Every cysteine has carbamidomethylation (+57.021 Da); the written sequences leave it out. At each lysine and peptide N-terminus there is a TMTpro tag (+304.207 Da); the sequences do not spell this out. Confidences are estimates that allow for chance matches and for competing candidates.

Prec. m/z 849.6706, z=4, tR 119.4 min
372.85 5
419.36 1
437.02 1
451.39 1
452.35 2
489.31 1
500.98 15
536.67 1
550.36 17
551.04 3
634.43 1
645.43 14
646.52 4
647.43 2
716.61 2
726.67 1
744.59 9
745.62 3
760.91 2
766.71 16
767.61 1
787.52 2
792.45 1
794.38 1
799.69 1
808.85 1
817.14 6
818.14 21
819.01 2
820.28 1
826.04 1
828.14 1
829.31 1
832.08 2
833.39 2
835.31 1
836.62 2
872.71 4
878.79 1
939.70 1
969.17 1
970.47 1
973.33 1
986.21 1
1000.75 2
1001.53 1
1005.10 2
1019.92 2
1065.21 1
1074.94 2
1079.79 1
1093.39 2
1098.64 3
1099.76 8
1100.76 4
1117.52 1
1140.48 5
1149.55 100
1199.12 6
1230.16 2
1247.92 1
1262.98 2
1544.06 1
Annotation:
y9+: 1098.64
y19+++: 766.71
y21++: 1262.98
b4+: 645.43
b5+: 744.59
b5++: 372.85
b6+: 872.71
b7+: 1000.75
b7++: 500.98
b8+: 1099.76
b17++: 1093.39
b4+ isotope: 646.52
b5+ isotope: 745.62
Possible sequences: {"GGPEVQQVPAGERPLW[Dioxidation]FICSGM[Oxidation]GTQWR": "likely, 75%"}

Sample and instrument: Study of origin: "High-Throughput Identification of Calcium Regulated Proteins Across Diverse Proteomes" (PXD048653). The sample comes from Homo sapiens. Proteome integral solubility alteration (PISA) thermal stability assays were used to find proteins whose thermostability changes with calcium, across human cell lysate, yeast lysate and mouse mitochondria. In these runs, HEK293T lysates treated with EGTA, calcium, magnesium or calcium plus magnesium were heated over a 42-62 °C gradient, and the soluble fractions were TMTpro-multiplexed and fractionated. Sample details: strain: HEK293T; material: cell lysate, soluble fraction after heating; treatment: thermal gradient 42-62 °C (PISA). Proteins were proteolysed with trypsin. Mass spectrometer Orbitrap Eclipse, fragmentation CID. Fragment tolerance: 0.5 m/z.